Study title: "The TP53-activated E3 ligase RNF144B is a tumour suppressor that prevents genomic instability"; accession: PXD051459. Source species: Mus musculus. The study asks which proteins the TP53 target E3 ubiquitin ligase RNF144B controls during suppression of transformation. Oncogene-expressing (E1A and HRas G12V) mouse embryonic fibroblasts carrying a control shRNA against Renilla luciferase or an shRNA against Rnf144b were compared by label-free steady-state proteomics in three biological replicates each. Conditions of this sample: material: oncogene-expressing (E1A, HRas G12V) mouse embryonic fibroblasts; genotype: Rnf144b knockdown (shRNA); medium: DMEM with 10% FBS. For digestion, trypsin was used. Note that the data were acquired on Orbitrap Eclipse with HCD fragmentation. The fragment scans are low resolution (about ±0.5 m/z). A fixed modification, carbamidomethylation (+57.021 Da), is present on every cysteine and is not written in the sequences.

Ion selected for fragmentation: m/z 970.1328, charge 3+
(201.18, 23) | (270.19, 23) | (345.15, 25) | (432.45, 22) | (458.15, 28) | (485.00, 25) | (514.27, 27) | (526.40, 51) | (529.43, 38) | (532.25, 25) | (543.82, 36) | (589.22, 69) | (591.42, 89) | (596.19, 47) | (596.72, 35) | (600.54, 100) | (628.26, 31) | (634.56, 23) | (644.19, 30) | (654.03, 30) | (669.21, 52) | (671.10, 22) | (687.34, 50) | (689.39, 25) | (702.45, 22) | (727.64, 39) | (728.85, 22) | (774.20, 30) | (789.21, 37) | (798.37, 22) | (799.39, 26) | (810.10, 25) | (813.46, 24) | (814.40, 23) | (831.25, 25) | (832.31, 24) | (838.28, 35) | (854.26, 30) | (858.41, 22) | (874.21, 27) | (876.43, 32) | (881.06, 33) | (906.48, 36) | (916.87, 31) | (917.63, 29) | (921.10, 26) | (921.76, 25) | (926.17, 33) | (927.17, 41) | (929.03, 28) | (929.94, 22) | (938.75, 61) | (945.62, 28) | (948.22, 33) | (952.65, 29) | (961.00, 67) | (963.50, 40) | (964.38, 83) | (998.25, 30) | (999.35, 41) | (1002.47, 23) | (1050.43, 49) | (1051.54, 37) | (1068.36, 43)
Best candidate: PGTMAAASSGPASLSSVASSPMSSSLGTAGQR 90%
Elemental formula: C117H198N36O46S2
Theoretical neutral mass: 2907.3702 Da
Explained intensity: 28%
Cleavages seen: 11 of 31
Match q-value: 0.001
Source protein: SH3 domain-containing kinase-binding protein 1 (Sh3kbp1, Q8R550)
Residues the ladder does not order: P1-A5, A7-S9, P11-A12, S13-M22, T28-R32
Fragment annotation: 458.15 is b5+; 514.27 is y5-H2O+; 529.43 is b6+; 532.25 is y5+; 589.22 is y6+; 687.34 is b8+ or b16++; 702.45 is y7+; 774.20 is b9+; 789.21 is y8+; 813.46 is b10-H2O+; 831.25 is b10+; 858.41 is y9-H2O+; 876.43 is y9+; 963.50 is y10+; 964.38 is prec-H2O+++; 999.35 is b12+; 1068.36 is y23++